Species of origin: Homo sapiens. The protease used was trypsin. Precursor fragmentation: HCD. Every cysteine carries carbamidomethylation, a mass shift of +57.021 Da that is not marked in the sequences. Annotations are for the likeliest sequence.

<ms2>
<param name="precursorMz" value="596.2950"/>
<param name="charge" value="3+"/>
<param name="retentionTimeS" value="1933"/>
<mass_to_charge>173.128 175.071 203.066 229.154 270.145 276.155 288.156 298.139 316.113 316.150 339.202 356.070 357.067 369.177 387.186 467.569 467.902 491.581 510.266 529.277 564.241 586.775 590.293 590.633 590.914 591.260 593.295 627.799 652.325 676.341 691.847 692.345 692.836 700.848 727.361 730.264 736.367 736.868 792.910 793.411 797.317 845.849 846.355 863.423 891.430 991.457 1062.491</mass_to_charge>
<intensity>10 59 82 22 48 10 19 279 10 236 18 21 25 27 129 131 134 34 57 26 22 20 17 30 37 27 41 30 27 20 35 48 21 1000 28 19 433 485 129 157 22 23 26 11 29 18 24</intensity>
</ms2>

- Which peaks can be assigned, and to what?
  175.071: a2, 203.066: b2, 276.155: y2, 288.156: a3, 298.139: b3-H2O, 316.150: b3, 339.202: internal PLQ, 369.177: b4-H2O, 387.186: b4, 510.266: y4, 586.775: y10-H2O(2+), 590.293: precursor-H2O(3+), 652.325: y11(2+), 676.341: internal PLQAEH, 691.847: y12-H2O(2+), 692.345: y12-H2O(2+) isotope, 700.848: y12(2+), 727.361: y13-H2O(2+), 736.367: y13(2+), 736.868: y13(2+) isotope, 792.910: y14(2+), 793.411: y14(2+) isotope, 991.457: y8, 1062.491: y9

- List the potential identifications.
  DSLAPLQAEHSQPHEK, probability 0.99

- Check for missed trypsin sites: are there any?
  No missed sites.